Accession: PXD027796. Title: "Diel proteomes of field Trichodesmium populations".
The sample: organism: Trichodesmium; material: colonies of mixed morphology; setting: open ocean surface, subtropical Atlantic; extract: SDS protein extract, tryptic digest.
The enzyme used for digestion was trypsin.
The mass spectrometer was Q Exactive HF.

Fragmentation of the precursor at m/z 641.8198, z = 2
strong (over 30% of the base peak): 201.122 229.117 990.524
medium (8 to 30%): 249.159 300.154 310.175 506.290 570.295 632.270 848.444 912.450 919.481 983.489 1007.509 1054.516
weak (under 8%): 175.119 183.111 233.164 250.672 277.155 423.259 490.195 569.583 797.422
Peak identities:
310.175 y2
423.259 y3
570.295 y4
797.422 y6
912.450 y7
983.489 y8
1054.516 y9
229.117 b2
300.154 b3
848.444 y7-64
919.481 y8-64
990.524 y9-64
201.122 a2
249.159 IY-28 internal
277.155 IY internal
490.195 DNLM[Oxidation] internal
Peptide matches:
1) VEAADNLM[Oxidation]IYK (99%)
Calculated monoisotopic mass: 1281.6275 Da | Precursor mass error: -1.9 ppm | Share of listed intensity explained: 87% | Bonds covered: 7 of 10 | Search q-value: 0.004 | Measured neutral mass: 1281.625 Da | Termini: one end was not made by the enzyme | Residues the ladder does not order: V1-E2, N6-L7, Y10-K11